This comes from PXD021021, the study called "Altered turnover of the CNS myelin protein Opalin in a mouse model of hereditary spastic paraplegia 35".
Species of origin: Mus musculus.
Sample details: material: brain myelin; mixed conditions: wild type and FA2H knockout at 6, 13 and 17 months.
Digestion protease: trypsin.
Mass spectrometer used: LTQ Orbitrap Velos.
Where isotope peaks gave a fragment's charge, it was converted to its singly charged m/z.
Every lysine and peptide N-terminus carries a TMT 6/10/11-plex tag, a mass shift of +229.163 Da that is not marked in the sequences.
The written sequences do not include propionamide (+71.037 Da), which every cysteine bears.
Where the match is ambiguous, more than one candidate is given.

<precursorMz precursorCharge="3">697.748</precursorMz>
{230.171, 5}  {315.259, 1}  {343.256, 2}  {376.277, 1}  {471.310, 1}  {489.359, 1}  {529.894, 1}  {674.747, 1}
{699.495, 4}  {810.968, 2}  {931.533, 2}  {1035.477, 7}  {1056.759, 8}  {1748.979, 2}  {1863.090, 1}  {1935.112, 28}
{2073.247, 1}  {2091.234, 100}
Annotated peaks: [(376.277, "y1"), (489.359, "y2"), (699.495, "y4"), (1056.759, "y5"), (810.968, "y9++"), (1748.979, "y10"), (343.256, "b1"), (471.310, "b2"), (1035.477, "b6"), (315.259, "a1"), (2091.234, "prec"), (230.171, "intact tag")]
ID: LQTCCDKPLLK
Certainty: very high, 99%
Mods: only the fixed ones
Molecular formula: C84[13C]12H166N19[15N]3O24S2
Intensity explained: 79%
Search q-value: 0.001